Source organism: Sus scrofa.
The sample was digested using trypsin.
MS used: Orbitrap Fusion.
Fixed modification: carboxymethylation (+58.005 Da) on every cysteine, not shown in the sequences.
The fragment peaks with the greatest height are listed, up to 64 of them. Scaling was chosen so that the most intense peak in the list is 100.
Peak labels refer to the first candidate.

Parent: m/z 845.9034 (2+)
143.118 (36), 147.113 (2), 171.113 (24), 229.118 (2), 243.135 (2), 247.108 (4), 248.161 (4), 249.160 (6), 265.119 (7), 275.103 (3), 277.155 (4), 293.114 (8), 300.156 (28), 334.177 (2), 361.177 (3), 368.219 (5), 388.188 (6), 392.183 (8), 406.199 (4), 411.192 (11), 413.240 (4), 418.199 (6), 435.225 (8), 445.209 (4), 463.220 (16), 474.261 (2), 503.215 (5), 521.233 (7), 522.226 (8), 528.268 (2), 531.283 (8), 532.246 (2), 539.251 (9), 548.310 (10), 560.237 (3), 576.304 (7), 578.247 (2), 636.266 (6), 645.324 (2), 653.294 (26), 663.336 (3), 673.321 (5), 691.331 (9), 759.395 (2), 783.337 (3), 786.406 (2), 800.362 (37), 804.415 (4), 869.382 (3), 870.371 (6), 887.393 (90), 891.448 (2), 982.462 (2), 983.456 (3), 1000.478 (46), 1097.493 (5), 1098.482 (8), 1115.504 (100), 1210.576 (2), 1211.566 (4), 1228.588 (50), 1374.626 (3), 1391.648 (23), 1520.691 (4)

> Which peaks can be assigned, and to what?
y9: 1115.504
y7: 887.393
y10: 1228.588
y8: 1000.478
y6: 800.362
a2: 143.118
b3: 300.156
y5: 653.294
b2: 171.113
y11: 1391.648
b4: 463.220
y3: 411.192
a5: 548.310
b6: 691.331
y4: 539.251
int(YLD): 392.183
a4: 435.225
y4-NH3: 522.226
y9-NH3: 1098.482
int(EY): 293.114
b5: 576.304
int(EY-CO): 265.119
int(LEY-H2O): 388.188
int(YL-CO): 249.160
y7-NH3: 870.371
y5-NH3: 636.266
b6-H2O: 673.321
y9-H2O: 1097.493
y2: 248.161
y12: 1520.691
b4-H2O: 445.209
b7: 804.415
y10-NH3: 1211.566
int(YL): 277.155
int(LEY): 406.199
y8-NH3: 983.456
y7-H2O: 869.382
a6: 663.336
y6-NH3: 783.337
y11-NH3: 1374.626
int(EY-H2O): 275.103
y10-H2O: 1210.576
y1: 147.113
y8-H2O: 982.462
int(LD): 229.118
b7-H2O: 786.406
b8: 891.448
int(LE): 243.135

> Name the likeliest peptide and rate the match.
1. GLEYLDLSFNQM(+31.99)TK	90%

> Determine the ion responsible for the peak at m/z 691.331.
What appears at m/z 691.331 is b6, namely the first 6 residues (GLEYLD), charge 1+.